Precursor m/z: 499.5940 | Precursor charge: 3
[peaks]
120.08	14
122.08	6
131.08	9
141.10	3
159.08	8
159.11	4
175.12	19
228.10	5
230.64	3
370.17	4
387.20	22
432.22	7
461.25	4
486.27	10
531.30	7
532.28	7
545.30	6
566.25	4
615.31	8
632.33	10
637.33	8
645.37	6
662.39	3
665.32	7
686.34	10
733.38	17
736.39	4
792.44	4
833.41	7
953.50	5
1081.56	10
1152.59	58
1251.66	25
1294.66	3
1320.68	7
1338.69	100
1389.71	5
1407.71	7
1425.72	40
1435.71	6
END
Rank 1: no confident match
Precursor neutral mass: 1495.760 Da

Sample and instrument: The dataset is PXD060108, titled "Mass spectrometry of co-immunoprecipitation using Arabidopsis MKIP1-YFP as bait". Material from Arabidopsis thaliana was analysed. Sample details: strain: Col-0; extract: anti-YFP co-immunoprecipitate. Digestion protease: trypsin. Measurements were performed with Q Exactive as the instrument. Fragments with a clear isotope pattern were recalculated as singly charged ions.